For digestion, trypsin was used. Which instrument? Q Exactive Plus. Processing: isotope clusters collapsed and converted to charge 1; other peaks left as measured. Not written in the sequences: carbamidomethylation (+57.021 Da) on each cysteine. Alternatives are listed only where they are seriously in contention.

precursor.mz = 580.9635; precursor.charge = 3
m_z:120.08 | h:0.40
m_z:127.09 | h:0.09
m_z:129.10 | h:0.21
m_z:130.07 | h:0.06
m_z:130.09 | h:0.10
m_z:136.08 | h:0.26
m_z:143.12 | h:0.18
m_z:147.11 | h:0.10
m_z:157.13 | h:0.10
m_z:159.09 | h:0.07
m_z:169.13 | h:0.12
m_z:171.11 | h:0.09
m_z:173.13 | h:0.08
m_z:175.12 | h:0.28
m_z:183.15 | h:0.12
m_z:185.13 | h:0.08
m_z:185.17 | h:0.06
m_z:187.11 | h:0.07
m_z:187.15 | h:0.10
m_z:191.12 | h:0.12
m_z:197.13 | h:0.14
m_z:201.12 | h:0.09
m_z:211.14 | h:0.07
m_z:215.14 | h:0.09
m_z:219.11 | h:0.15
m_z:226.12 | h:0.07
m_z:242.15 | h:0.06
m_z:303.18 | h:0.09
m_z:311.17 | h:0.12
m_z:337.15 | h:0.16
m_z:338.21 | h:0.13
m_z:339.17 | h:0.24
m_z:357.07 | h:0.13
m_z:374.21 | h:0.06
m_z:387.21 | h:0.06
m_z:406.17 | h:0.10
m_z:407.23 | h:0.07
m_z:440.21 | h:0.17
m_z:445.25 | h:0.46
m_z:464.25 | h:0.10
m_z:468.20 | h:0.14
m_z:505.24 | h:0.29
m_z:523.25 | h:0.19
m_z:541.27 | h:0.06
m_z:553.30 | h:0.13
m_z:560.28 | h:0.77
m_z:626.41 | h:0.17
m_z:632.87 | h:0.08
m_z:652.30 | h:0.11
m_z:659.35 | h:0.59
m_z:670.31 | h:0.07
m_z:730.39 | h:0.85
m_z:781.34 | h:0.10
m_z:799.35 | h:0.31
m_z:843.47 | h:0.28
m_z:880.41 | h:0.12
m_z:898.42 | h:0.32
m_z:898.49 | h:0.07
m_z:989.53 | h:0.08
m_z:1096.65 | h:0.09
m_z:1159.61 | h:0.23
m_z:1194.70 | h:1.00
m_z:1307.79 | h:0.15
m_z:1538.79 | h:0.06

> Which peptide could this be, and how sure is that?
EPQSVEEVLAVDAQAR
Confidence: near certain

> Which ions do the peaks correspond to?
143.12: internal AV-CO, 157.13: internal LA-CO, 171.11: internal AV, 175.12: y1, 185.13: internal LA, 187.11: internal SV, 226.12: internal PQ, 337.15: b3-H2O, 374.21: y3, 445.25: y4, 523.25: b5-H2O, 541.27: b5, 560.28: y5, 652.30: b6-H2O, 659.35: y6, 670.31: b6, 730.39: y7, 781.34: b7-H2O, 799.35: b7, 843.47: y8, 880.41: b8-H2O, 898.42: b8

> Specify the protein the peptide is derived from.
1-deoxy-D-xylulose 5-phosphate reductoisomerase (ispC, A0A7H8U8R1), residues 371 to 386.